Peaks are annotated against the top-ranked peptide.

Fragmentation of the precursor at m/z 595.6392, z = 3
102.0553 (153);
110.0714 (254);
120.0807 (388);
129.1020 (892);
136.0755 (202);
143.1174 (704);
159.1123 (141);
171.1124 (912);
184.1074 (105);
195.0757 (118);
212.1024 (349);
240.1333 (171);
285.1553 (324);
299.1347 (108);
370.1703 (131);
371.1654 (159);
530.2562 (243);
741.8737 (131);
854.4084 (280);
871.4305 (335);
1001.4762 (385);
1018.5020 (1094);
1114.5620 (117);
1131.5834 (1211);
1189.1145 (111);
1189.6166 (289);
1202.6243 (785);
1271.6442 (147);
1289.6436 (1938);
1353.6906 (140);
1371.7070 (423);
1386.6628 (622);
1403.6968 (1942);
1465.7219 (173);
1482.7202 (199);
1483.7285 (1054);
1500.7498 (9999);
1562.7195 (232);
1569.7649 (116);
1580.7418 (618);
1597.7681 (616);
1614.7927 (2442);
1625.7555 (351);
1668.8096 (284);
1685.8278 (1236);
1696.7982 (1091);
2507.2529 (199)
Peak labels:
530.2562,y4
871.4305,y8
1018.5020,y9 +F
1131.5834,y10 +I
1202.6243,y11 +A
1289.6436,y12 +S
1403.6968,y13 +N
1500.7498,y14 +P
1614.7927,y15 +N
1685.8278,y16 +A
171.1124,b2 +VA
285.1553,b3 +N
854.4084,y8-NH3
1001.4762,y9-NH3
1114.5620,y10-NH3
1271.6442,y12-H2O
1386.6628,y13-NH3
1483.7285,y14-NH3
741.8737,y14-H2O²⁺
1597.7681,y15-NH3
1668.8096,y16-NH3
143.1174,a2
184.1074,internal NP-CO
212.1024,internal NP
299.1347,internal PNS
370.1703,internal PNSA
102.0553,immonium E
120.0807,immonium F
Best match: VANPNSAIFGGARPREE
Chance of being right: 0.99
Chemical formula: C76H121N25O25
Precursor error: -0.4 ppm
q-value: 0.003
Measured neutral mass: 1783.896 Da

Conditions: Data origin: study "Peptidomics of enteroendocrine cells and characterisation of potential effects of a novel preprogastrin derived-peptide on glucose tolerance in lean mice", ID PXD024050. The sample analysed here came from Mus musculus. Digestion enzyme: none used. Spectra were acquired on Q Exactive.